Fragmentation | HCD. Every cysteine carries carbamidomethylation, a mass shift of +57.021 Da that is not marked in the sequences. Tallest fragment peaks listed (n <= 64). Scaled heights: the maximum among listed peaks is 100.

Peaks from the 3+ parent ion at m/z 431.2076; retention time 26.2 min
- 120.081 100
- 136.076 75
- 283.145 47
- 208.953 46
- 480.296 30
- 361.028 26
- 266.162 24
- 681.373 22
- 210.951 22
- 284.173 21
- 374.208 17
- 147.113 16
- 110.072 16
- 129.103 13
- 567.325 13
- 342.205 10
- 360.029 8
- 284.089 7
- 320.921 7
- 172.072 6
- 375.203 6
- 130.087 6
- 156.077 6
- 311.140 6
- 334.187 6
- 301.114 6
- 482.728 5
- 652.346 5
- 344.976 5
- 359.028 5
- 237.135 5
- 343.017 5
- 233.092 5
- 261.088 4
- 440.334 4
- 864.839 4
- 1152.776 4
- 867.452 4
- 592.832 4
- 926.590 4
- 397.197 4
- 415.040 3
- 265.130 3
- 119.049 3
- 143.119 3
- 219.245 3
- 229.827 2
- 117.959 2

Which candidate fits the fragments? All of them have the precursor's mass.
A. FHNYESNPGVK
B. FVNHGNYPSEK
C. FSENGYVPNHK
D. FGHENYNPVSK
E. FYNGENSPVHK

Answer E: FYNGENSPVHK. Matched b and y ions: 1 for A, 1 for B, 2 for C, 1 for D and 6 for E.

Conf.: near certain, 99%
Peaks accounted for:
F immonium: 120.081
Y immonium: 136.076
a2: 283.145
y4: 480.296
y2-H2O: 266.162
y6: 681.373
y2: 284.173
y1: 147.113
H immonium: 110.072
y1-H2O: 129.103
y5: 567.325
internal NG: 172.072
y1-NH3: 130.087
b2: 311.140
internal PVH: 334.187
internal NGE: 301.114
y9-NH3^2+: 482.728
internal VH: 237.135
y7-NH3^2+: 397.197